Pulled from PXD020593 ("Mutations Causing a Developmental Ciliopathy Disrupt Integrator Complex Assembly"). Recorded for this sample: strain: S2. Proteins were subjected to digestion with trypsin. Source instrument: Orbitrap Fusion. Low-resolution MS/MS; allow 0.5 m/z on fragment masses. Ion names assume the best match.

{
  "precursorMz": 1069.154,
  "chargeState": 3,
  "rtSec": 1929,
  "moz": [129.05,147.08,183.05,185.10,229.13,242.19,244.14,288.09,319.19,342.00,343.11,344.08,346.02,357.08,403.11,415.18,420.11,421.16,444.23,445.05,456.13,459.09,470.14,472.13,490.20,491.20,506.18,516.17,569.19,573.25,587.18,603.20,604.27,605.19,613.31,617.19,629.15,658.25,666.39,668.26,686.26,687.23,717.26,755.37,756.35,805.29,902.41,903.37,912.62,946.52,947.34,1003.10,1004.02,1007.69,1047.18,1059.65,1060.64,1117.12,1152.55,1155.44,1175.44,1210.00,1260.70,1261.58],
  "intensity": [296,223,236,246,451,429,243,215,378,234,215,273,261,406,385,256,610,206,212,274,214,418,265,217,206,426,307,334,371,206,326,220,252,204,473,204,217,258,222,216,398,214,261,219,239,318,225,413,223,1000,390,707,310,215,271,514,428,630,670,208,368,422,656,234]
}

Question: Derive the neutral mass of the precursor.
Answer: The neutral mass is 3204.440 Da, from (m/z − 1.00728) × 3.

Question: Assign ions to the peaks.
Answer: 946.52: y17 2+ | 1003.10: y18 2+ | 1152.55: y21 2+ | 1260.70: y23 2+ | 1117.12: y20 2+ | 420.11: y4 | 1059.65: y19 2+ | 242.19: b3 | 491.20: y5 | 1210.00: y22 2+ | 903.37: y9 | 357.08: b4 | 686.26: b7 | 319.19: y3 | 569.19: b6-H2O | 587.18: b6 | 129.05: b2 | 717.26: y7 | 658.25: a7 or b13 2+ | 604.27: y6 | 244.14: y2-H2O | 902.41: b9 | 147.08: y1 | 472.13: b5 | 668.26: b7-H2O | 687.23: b7 iso1 | 444.23: a5 | 1155.44: y11 | 421.16: y4 iso1

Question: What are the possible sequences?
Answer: GALDDDVTDADIISC(cam)VEFNHDGELLATGDK
Confidence in the match: high, 99%
Other possibilities: -

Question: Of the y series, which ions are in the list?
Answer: y1, y3, y4, y5, y6, y7, y9, y11, y17, y18, y19, y20, y21, y22 and y23.